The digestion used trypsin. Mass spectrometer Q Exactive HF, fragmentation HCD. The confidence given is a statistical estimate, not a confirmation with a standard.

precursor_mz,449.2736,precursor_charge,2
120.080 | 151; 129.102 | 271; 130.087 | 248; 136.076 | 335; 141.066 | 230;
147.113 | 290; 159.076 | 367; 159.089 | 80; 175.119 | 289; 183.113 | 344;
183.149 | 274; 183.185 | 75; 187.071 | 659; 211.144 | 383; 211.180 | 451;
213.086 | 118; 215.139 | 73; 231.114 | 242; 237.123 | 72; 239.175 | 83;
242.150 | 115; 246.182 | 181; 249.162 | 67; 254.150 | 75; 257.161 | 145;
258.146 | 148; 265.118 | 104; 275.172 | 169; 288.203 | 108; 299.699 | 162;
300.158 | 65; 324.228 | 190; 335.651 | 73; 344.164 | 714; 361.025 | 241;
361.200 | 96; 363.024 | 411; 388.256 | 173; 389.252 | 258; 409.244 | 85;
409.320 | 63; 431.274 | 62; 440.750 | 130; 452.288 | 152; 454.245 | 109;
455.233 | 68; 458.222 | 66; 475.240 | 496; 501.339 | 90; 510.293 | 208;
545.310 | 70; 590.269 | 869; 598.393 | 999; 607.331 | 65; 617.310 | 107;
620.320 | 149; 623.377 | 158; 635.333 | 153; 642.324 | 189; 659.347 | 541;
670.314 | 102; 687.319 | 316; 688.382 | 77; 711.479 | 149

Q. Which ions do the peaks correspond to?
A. y1+ +K (147.113), y2+ +Q (275.172), y3+ +L (388.256), y4+ +L (501.339), y5+ +P (598.393), y5++ (299.699), y6+ +L (711.479), b2+ +GE (187.071), b3+ +L (300.158), b5+ +PL (510.293), b6+ +L (623.377), y1-H2O+ (129.102), y1-NH3+ (130.087), y2-H2O+ (257.161), y2-NH3+ (258.146), a2+ (159.076), int(LPL) (324.228), int(PLLQ) (452.288)

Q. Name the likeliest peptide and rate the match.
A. GELPLLQK (prob. 0.99)